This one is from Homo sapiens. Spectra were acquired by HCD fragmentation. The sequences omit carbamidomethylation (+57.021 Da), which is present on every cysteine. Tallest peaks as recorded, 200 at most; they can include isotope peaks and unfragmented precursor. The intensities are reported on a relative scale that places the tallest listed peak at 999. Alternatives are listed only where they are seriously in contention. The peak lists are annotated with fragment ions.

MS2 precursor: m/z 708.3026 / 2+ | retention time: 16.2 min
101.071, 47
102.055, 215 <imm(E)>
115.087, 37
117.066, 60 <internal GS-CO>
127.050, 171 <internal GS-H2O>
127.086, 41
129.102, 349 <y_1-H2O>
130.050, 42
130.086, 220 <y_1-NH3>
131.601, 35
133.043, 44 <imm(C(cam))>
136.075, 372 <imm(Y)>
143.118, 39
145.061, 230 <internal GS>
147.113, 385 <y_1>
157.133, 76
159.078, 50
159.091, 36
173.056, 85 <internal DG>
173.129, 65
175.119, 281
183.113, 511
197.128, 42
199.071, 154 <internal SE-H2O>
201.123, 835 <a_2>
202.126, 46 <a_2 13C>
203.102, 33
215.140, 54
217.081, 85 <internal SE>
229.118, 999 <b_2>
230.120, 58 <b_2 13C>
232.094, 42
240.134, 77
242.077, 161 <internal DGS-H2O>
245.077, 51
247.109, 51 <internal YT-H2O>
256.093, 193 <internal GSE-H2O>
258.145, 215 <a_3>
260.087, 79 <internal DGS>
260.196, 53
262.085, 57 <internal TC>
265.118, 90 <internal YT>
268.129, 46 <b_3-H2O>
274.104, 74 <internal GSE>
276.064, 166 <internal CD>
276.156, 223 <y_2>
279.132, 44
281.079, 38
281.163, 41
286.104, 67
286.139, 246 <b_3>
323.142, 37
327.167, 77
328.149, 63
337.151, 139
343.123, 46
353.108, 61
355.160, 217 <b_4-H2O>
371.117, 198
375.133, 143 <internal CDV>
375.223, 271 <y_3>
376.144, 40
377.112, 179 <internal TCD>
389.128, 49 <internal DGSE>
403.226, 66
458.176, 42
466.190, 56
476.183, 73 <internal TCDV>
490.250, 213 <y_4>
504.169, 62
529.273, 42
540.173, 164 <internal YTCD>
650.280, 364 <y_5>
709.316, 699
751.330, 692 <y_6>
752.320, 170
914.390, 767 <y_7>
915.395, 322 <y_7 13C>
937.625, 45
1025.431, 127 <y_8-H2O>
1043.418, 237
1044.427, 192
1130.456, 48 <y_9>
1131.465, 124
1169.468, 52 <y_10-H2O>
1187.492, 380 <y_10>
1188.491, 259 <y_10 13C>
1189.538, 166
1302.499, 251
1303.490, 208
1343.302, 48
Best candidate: LDGSEYTCDVEK, probability 99%
Calculated monoisotopic mass: 1414.5922 Da | Precursor error: -1.1 ppm | Species: Homo sapiens